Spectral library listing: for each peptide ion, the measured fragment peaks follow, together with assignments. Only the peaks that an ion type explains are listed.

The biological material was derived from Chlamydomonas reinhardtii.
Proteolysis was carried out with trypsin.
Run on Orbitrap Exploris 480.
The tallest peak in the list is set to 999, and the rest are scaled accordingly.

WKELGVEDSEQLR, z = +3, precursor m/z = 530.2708
158.093  197 = b2^2,
159.093  202 = imm W,
175.120  999 = y1,
270.183  118 = internal LGV,
271.176  212 = y2-17,
288.205  123 = y2,
374.189  52 = y6^2,
416.262  129 = y3,
545.308  150 = y4,
597.299  83 = b5-17,
614.330  131 = b5,
632.340  231 = y5,
729.357  56 = y6-18,
747.364  385 = y6,
858.402  104 = y7-18,
876.412  185 = y7,
957.475  50 = b8
Probability correct: 99%

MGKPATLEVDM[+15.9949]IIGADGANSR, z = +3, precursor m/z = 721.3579
158.092  36 = y1-17,
169.097  30 = internal PA,
171.113  66 = internal IG,
175.120  183 = y1,
186.088  203 = internal AN,
186.124  105 = internal GK,
187.144  23 = internal TL-28,
215.139  27 = internal TL,
233.131  37 = internal M[+15.9949]I-28,
261.126  23 = internal M[+15.9949]I,
262.150  26 = y2,
263.070  100 = internal DM[+15.9949],
270.145  36 = internal PAT,
317.163  40 = b3,
362.138  51 = internal VDM[+15.9949],
376.153  33 = internal DM[+15.9949]I,
383.229  26 = internal PATL,
414.717  31 = b8^2,
430.712  25 = y9^2,
447.228  27 = y4,
504.253  329 = y5,
512.269  45 = internal PATLE,
521.766  107 = b10^2,
568.289  20 = b6-18,
586.299  46 = b6,
595.283  80 = b11^2,
611.339  41 = internal PATLEV,
619.280  142 = y6,
690.317  157 = y7,
699.389  64 = b7,
730.312  30 = y8-17,
747.339  999 = y8,
828.430  108 = b8,
860.424  507 = y9,
927.491  45 = b9,
973.509  102 = y10,
1042.526  93 = b10,
1171.544  31 = b11-18,
1189.560  109 = b11,
1302.650  66 = b12
Probability correct: 99%

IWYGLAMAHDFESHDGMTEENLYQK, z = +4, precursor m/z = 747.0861
209.104  55 = internal AH,
221.092  250 = internal YG,
225.099  51 = internal SH,
242.151  184 = internal GLA,
244.094  47 = internal EN,
253.094  110 = internal HD,
257.161  230 = y2-18,
258.145  326 = y2-17,
272.176  999 = a2,
275.172  216 = y2,
292.130  130 = internal YQ,
300.171  732 = b2,
322.155  276 = internal WY-28,
324.131  79 = internal AHD,
334.176  260 = internal YGL,
350.151  52 = internal WY,
405.213  138 = internal LYQ,
407.172  111 = internal WYG,
438.235  312 = y3,
455.173  53 = internal MAHD,
529.205  48 = internal HDFE,
551.320  60 = y4,
665.362  116 = y5,
732.828  80 = y12^2,
785.002  55 = y20^3,
794.412  108 = y6,
841.703  143 = y22^3,
896.059  272 = y23^3,
896.392  560 = y23^3 13C,
914.396  48 = y15^2,
923.456  143 = y7,
971.907  99 = y16^2,
972.419  134 = b17-18^2,
1024.499  260 = y8,
1031.932  79 = b18^2,
1040.439  235 = y17^2,
1075.960  144 = y18^2,
1076.461  234 = y18^2 13C,
1141.476  172 = y19^2,
1155.543  65 = y9,
1176.999  151 = y20^2,
1212.559  248 = y10,
1262.046  99 = y22^2,
1262.555  170 = y22^2 13C,
1327.583  219 = y11,
1551.675  53 = y13
Probability correct: 99%

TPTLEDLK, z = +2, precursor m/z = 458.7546
147.113  999 = y1,
171.113  577 = a2,
199.108  414 = b2,
242.187  103 = y2-18,
260.197  896 = y2,
300.156  76 = b3,
375.225  162 = y3,
408.229  699 = y7^2,
441.237  95 = internal PTLE,
504.267  253 = y4,
556.264  307 = internal PTLED,
617.350  487 = y5,
639.301  88 = b6-18,
657.314  334 = b6,
700.391  92 = y6-18,
718.399  976 = y6,
815.450  239 = y7
Probability correct: 99%